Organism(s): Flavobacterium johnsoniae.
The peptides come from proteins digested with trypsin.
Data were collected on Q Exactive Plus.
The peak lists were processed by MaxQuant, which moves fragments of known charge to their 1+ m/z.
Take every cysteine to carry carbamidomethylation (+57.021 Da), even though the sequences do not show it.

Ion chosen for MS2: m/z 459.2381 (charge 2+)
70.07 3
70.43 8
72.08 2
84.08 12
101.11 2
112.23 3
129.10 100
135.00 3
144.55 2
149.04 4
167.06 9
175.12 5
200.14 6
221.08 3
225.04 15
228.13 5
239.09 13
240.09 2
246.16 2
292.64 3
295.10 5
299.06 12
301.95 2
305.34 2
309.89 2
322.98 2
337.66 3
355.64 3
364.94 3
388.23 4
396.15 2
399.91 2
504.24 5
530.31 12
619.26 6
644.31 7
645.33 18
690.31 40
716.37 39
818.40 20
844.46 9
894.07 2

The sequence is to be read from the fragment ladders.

Since the precursor at m/z 459.2381 has charge 2+, its neutral mass is 916.462 Da.

In the y series, reading runs from the C-terminus and begins at water plus a proton (19.018):
y1 175.12: +156.10 = R
y2 246.16: +71.04 = A
y4 504.24: +258.08 = tentatively E + E
y5 619.26: +115.02 = D
y6 690.31: +71.05 = A
y7 818.40: +128.09 = K
Interval from the last y ion to the full peptide (MH+): 99.07 = V

Together the steps give VKAD{258.08}AR, with each open stretch written as its mass.

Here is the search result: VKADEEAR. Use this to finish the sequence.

EE accounts for the 258.08 gap (calc. 258.085).
Whole peptide: calculated 916.461 Da, measured 916.462.

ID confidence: high, 99%
Peak labels:
690.31	y6
818.40	y7
84.08	imm(K-NH3)
619.26	y5
175.12	y1
504.24	y4
72.08	imm(V)
246.16	y2
101.11	imm(K)